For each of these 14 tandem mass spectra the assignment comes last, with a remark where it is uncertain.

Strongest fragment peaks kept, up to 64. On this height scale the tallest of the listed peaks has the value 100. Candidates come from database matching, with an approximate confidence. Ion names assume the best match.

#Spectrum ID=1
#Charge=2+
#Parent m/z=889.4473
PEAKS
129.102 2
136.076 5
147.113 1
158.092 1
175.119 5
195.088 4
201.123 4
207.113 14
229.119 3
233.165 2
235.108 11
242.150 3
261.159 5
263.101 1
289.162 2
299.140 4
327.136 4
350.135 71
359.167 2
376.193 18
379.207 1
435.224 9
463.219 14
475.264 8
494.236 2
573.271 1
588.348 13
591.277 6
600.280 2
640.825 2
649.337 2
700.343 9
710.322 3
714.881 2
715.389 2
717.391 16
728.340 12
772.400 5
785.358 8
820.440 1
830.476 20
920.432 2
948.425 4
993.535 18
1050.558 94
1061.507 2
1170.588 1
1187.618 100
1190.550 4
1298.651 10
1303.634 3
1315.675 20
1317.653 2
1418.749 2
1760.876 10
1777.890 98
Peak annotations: 136.076 -> immonium Y; 158.092 -> y1-NH3; 175.119 -> y1; 195.088 -> int HG; 201.123 -> int DL-CO; 207.113 -> a2; 229.119 -> int DL; 235.108 -> b2; 242.150 -> int LQ; 263.101 -> int FD; 289.162 -> y3; 350.135 -> b3; 359.167 -> y4-NH3; 376.193 -> y4; 379.207 -> int LQH; 435.224 -> a4; 463.219 -> b4; 475.264 -> y5; 494.236 -> int DLQH; 573.271 -> b5-H2O; 588.348 -> y6; 591.277 -> b5; 649.337 -> y12-H2O(2+); 700.343 -> a6; 710.322 -> b6-H2O; 714.881 -> y13(2+); 715.389 -> y13(2+) iso1; 717.391 -> y7; 728.340 -> b6; 772.400 -> y14(2+); 785.358 -> b7; 830.476 -> y8; 920.432 -> a8; 948.425 -> b8; 993.535 -> y9; 1050.558 -> y10; 1061.507 -> b9; 1170.588 -> y11-NH3; 1187.618 -> y11; 1190.550 -> b10; 1298.651 -> y12-NH3; 1303.634 -> b11; 1315.675 -> y12; 1777.890 -> precursor
Possible peptides: {"SFDLQHGYLELVSGGR": "99%"}
Theoretical neutral mass: 1776.8795 Da
Cleavages seen: 13 of 15
Protein's organism: Nitrososphaera viennensis
Measured neutral mass: 1776.880 Da

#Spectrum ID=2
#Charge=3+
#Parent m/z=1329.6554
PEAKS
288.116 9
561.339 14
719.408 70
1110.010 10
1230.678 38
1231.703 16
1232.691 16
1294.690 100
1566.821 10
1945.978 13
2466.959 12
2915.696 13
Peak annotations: 561.339 -> y5; 719.408 -> y7; 1294.690 -> y12; 1566.821 -> y15
Possible peptides: {"ITNVTTIRDTPSGDC[Carbamidomethyl]DVVSFELSGQPFM[Oxidation]AISAGPLFK": "60%"}
Measured neutral mass: 3985.944 Da

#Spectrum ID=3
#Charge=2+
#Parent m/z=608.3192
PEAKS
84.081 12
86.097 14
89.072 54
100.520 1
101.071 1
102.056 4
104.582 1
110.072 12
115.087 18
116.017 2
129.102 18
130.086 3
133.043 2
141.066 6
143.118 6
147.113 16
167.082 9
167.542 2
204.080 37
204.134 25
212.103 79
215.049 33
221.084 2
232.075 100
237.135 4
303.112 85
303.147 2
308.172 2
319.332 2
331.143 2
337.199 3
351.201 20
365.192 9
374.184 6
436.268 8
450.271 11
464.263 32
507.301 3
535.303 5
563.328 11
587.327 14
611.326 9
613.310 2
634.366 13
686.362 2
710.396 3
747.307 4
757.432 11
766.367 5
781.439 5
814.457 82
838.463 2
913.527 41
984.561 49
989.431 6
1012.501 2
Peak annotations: 84.081 -> immonium K-NH3; 86.097 -> immonium L/I; 110.072 -> immonium H; 129.102 -> y1-H2O; 130.086 -> y1-NH3; 133.043 -> immonium C(cam); 147.113 -> y1; 204.080 -> a2; 204.134 -> y2; 232.075 -> b2; 237.135 -> int HV; 303.112 -> b3; 308.172 -> int GLH; 331.143 -> int C[Carbamidomethyl]AV; 351.201 -> y3; 365.192 -> int GGLH; 450.271 -> y4; 587.327 -> y5; 757.432 -> y7; 766.367 -> b8; 814.457 -> y8; 913.527 -> y9; 984.561 -> y10; 1012.501 -> b10
Possible peptides: {"AC[Carbamidomethyl]AVGGLHVFGK": "99%"}
Theoretical neutral mass: 1214.6230 Da
Cleavages seen: 9 of 11
Protein's organism: Nitrososphaera viennensis
Measured neutral mass: 1214.624 Da

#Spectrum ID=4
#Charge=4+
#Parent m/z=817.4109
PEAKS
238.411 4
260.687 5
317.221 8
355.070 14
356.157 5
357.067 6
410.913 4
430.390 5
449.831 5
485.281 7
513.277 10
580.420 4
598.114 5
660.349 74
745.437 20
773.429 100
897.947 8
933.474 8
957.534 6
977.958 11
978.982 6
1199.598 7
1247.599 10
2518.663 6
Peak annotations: 317.221 -> y3; 356.157 -> int PSNG; 485.281 -> y5-NH3; 513.277 -> b5; 660.349 -> b6; 745.437 -> a7; 773.429 -> b7; 897.947 -> y16(2+); 933.474 -> y9; 957.534 -> b9; 977.958 -> y17(2+); 1199.598 -> b12; 1247.599 -> y23(2+)
Possible peptides: {"RGDLAFLPSNGAIC[Carbamidomethyl]FVIRDC[Carbamidomethyl]ATQAMNAIGK": "90%"}
Theoretical neutral mass: 3265.6158 Da
Cleavages seen: 9 of 29
Protein's organism: Nitrososphaera viennensis
Measured neutral mass: 3265.614 Da

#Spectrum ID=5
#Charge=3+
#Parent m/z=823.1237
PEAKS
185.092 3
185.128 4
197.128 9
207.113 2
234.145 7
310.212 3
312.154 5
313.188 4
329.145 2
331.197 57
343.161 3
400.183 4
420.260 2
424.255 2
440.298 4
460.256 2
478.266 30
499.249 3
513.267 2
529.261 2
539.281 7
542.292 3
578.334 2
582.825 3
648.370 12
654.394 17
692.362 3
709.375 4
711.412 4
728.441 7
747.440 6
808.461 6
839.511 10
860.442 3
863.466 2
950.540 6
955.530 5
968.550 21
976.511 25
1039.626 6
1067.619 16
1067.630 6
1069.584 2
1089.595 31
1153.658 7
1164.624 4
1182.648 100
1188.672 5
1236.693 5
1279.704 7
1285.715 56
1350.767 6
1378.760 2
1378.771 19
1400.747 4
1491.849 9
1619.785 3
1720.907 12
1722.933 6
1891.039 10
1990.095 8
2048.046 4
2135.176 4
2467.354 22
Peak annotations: 185.092 -> int PS; 185.128 -> b2; 197.128 -> int PV; 234.145 -> y2; 310.212 -> int PVL; 312.154 -> int VDP; 313.188 -> y3-H2O; 329.145 -> int NDV; 331.197 -> y3; 343.161 -> int LND; 400.183 -> int NDVA; 420.260 -> b8(2+); 424.255 -> int PVLN; 440.298 -> b4; 460.256 -> y4-H2O; 478.266 -> y4; 539.281 -> int PVLND; 582.825 -> b11-H2O(2+); 648.370 -> y6; 654.394 -> b6; 692.362 -> y13-NH3(2+); 711.412 -> b7; 747.440 -> y7; 839.511 -> b8; 950.540 -> b9-H2O; 968.550 -> b9; 976.511 -> y9; 1039.626 -> a10; 1067.619 -> b10; 1089.595 -> y10; 1182.648 -> b11; 1188.672 -> y11; 1279.704 -> b12; 1285.715 -> y12; 1350.767 -> a13; 1378.771 -> b13; 1400.747 -> y13; 1491.849 -> b14; 1720.907 -> b16; 1891.039 -> b18; 1990.095 -> b19; 2467.354 -> precursor
Possible peptides: {"LAVRVDGKEVDPVLNDVAVFPSK": "99%"}
Theoretical neutral mass: 2466.3482 Da
Cleavages seen: 17 of 22
Protein's organism: Nitrososphaera viennensis
Measured neutral mass: 2466.349 Da

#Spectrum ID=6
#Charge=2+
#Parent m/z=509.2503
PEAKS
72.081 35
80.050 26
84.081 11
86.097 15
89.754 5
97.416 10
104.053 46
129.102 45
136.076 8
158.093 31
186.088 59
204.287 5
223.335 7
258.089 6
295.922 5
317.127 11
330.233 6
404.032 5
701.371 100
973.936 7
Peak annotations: 104.053 -> immonium M; 158.093 -> a2; 186.088 -> b2; 317.127 -> b3; 701.371 -> y6
Possible peptides: {"NAMPNFPAR": "90%"}
Theoretical neutral mass: 1016.4862 Da
Cleavages seen: 2 of 8
Protein's organism: Nitrososphaera viennensis
Measured neutral mass: 1016.486 Da

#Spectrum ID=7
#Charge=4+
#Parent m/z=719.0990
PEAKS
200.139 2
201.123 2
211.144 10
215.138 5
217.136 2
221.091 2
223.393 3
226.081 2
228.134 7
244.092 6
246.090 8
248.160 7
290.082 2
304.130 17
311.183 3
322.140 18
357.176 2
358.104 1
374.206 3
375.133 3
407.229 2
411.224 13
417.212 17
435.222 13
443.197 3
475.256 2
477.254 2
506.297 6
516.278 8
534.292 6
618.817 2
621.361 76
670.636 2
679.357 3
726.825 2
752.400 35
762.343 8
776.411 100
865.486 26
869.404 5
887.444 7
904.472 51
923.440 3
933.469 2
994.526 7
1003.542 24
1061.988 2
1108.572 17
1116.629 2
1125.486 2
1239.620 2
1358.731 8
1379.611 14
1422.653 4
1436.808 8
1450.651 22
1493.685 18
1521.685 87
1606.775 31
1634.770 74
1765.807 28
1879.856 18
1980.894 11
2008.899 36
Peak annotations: 211.144 -> int PI; 226.081 -> int EN-H2O; 244.092 -> int EN; 246.090 -> int MN; 248.160 -> y2; 311.183 -> y5(2+); 357.176 -> int NEL; 374.206 -> int PIY; 375.133 -> int MNE; 411.224 -> y3; 475.256 -> int PIYT; 506.297 -> y4-H2O; 621.361 -> y5; 752.400 -> y6; 865.486 -> y7; 994.526 -> y8; 1108.572 -> y9; 1239.620 -> y10; 1379.611 -> b11; 1422.653 -> a12; 1450.651 -> b12; 1493.685 -> a13; 1521.685 -> b13; 1606.775 -> a14; 1634.770 -> b14; 1765.807 -> b15; 1879.856 -> b16; 1980.894 -> a17; 2008.899 -> b17
Possible peptides: {"MRSENNFRESQAAIMNELMPIYTK": "90%"}
Theoretical neutral mass: 2872.3670 Da
Cleavages seen: 11 of 23
Protein's organism: Nitrososphaera viennensis
Measured neutral mass: 2872.367 Da

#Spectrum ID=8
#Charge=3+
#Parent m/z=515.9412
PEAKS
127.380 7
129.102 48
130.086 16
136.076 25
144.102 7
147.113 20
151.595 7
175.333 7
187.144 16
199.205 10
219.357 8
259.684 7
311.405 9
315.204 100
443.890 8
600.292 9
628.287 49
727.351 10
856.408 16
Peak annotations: 129.102 -> y1-H2O; 130.086 -> y1-NH3; 136.076 -> immonium Y; 147.113 -> y1; 315.204 -> y3; 600.292 -> a5; 628.287 -> b5; 727.351 -> b6; 856.408 -> b7
Possible peptides: {"NRMPEVEIYVPAK": "90%"}
Theoretical neutral mass: 1544.8021 Da
Cleavages seen: 5 of 12
Protein's organism: Nitrososphaera viennensis
Measured neutral mass: 1544.802 Da

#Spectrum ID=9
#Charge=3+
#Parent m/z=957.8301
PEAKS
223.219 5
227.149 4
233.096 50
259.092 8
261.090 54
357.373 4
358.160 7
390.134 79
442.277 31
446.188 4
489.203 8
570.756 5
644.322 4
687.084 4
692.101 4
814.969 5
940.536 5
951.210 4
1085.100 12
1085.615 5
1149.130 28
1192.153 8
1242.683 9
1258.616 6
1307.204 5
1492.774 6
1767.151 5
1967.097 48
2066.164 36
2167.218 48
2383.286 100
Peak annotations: 233.096 -> a2; 259.092 -> int EE; 261.090 -> b2; 358.160 -> int EEV; 390.134 -> b3; 442.277 -> y4; 489.203 -> b4; 940.536 -> y16(2+); 1192.153 -> y21(2+); 1967.097 -> y17; 2066.164 -> y18; 2167.218 -> y19; 2383.286 -> y21
Possible peptides: {"MEEVSETVSTQDLLLNLIEREPGIR": "90%"}
Theoretical neutral mass: 2870.4695 Da
Cleavages seen: 8 of 24
Protein's organism: Nitrososphaera viennensis
Measured neutral mass: 2870.468 Da

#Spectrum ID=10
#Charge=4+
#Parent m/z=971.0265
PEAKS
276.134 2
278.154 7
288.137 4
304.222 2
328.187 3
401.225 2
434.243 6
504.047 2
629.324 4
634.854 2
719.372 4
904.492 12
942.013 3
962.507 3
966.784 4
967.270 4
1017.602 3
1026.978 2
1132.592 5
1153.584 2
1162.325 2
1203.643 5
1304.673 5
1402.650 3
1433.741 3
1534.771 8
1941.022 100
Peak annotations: 276.134 -> b2; 278.154 -> y2; 288.137 -> int GVM; 434.243 -> y4; 719.372 -> y7; 904.492 -> y9; 966.784 -> precursor-NH3(4+); 1132.592 -> y11; 1153.584 -> b10-NH3; 1203.643 -> y12; 1304.673 -> y13; 1433.741 -> y14; 1534.771 -> y15
Possible peptides: {"QFSSEKPRPLIAELGGKNPAIITETADLGKAVDGVMK": "90%"}
Theoretical neutral mass: 3880.0768 Da
Cleavages seen: 10 of 36
Protein's organism: Nitrososphaera viennensis
Measured neutral mass: 3880.077 Da

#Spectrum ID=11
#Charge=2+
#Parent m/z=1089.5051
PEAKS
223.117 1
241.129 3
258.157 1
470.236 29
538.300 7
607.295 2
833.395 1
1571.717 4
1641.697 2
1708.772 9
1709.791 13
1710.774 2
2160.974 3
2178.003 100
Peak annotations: 241.129 -> b2-NH3; 258.157 -> b2; 470.236 -> b4; 538.300 -> y4; 607.295 -> b5; 833.395 -> b7; 1571.717 -> y13; 1708.772 -> y14; 2178.003 -> precursor
Possible peptides: {"TRPDHPEVGNQMYDLYSR": "90%"}
Theoretical neutral mass: 2176.9960 Da
Cleavages seen: 5 of 17
Protein's organism: Nitrososphaera viennensis
Measured neutral mass: 2176.996 Da

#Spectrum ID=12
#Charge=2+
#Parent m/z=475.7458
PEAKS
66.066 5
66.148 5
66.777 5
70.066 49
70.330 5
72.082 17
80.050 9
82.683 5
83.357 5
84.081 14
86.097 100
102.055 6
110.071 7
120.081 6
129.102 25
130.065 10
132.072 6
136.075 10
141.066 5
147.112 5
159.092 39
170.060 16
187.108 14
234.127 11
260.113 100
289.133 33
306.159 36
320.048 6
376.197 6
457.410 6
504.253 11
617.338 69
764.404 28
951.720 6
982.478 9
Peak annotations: 86.097 -> immonium L/I; 120.081 -> immonium F; 159.092 -> immonium W; 306.159 -> a2; 376.197 -> y3; 504.253 -> y4; 617.338 -> y5; 764.404 -> y6
Possible peptides: {"WFLQSNR": "99%"}
Theoretical neutral mass: 949.4770 Da
Cleavages seen: 4 of 6
Protein's organism: Nitrososphaera viennensis
Measured neutral mass: 949.477 Da

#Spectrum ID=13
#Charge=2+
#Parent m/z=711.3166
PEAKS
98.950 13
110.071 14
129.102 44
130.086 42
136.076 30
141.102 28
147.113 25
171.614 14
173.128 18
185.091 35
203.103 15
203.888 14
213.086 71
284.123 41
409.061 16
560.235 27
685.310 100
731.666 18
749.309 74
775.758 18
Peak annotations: 129.102 -> y1-H2O; 130.086 -> y1-NH3; 141.102 -> a2; 147.113 -> y1; 284.123 -> b3; 560.235 -> b5; 685.310 -> y6-CH4SO; 749.309 -> y6
Possible peptides: {"APDFELPDQDM[Oxidation]K": "90%"}
Theoretical neutral mass: 1420.6180 Da
Cleavages seen: 4 of 11
Protein's organism: Nitrososphaera viennensis
Measured neutral mass: 1420.619 Da

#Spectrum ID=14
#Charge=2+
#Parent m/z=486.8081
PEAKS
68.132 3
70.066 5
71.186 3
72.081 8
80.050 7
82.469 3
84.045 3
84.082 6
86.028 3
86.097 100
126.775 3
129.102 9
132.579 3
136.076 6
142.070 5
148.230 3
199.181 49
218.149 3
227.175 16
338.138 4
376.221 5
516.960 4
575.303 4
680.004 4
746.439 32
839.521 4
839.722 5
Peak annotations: 72.081 -> immonium V; 84.082 -> immonium K-NH3; 86.097 -> immonium L/I; 129.102 -> y1-H2O; 199.181 -> a2; 218.149 -> y2; 227.175 -> b2; 376.221 -> y4; 746.439 -> y8
Possible peptides: {"LLTGIVASAK": "90%"}
Theoretical neutral mass: 971.6015 Da
Cleavages seen: 3 of 9
Protein's organism: Nitrososphaera viennensis
Measured neutral mass: 971.602 Da

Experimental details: The sample material stems from Nitrososphaera viennensis EN76. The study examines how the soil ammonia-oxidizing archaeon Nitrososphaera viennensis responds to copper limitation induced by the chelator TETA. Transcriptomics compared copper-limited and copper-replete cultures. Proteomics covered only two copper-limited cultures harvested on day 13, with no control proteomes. Digestion: trypsin. Data acquired on Q Exactive Plus. Peaks come from MaxQuant's processed lists, in which most multiply charged fragments are given as 1+.